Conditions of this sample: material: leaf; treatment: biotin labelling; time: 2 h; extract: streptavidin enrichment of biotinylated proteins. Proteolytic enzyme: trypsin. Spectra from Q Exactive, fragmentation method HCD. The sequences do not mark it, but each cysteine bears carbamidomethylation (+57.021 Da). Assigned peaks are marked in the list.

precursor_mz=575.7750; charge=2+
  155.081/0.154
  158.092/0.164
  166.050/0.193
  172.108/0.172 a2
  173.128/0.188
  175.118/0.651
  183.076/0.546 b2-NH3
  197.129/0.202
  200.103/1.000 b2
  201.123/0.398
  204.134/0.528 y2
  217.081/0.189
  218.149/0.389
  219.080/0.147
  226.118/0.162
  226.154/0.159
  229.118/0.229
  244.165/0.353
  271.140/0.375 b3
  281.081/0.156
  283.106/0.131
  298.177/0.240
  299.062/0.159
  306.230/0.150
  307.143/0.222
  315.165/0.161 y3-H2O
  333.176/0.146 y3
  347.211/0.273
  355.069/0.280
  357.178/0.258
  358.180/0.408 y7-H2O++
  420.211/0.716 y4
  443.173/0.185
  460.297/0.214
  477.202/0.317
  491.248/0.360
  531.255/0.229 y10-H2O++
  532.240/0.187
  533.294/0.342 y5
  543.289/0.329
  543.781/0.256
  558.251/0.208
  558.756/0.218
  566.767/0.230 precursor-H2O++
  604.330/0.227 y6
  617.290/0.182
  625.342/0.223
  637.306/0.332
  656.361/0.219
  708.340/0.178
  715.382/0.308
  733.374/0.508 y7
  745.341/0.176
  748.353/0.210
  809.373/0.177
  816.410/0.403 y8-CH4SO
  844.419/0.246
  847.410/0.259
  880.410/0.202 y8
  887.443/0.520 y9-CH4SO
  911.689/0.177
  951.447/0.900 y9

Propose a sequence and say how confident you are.
AQAM[+15.9949]EAISEGK
Confidence: 99%
Lower-ranked matches: none found

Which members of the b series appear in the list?
b2 and b3.

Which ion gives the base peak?
The peak at m/z 200.103 is the ion b2, which here means the first 2 residues (AQ), charge 1+.

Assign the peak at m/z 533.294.
Identity of m/z 533.294: y5 - the last 5 residues (ISEGK), charge 1+.

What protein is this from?
FAM10 family protein At4g22670-like (LOC104231537, A0A1U7WSE2, Nicotiana sylvestris), residues 130 to 140 (shared; other genes: 1).